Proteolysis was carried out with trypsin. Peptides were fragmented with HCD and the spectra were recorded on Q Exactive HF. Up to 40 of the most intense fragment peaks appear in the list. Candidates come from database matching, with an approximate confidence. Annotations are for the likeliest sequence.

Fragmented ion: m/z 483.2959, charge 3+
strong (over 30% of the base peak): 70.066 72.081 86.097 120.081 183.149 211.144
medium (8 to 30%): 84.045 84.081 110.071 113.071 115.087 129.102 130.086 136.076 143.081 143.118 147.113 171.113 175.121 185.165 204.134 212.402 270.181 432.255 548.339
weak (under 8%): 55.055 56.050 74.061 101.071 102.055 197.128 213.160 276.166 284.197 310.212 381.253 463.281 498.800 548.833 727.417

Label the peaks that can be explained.
mz,ion
147.113,y(1) +K
74.061,y(1)(2+)
204.134,y(2) +G
727.417,y(7)
463.281,y(9)(2+) +VV
498.800,y(10)(2+) +A
548.339,y(11)(2+) +V
143.081,b(2) +AA
129.102,y(1)-18
130.086,y(1)-17
115.087,a(2)
143.118,internal VA-28
171.113,internal VA
183.149,internal PI-28
185.165,internal IV-28
211.144,internal PI
213.160,internal IV
270.181,internal VAV
284.197,internal IVA
310.212,internal PIV
70.066,imm P
72.081,imm V
84.081,imm K-17
86.097,imm L/I

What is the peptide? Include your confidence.
AAPIVAVVGRPNVGK (high)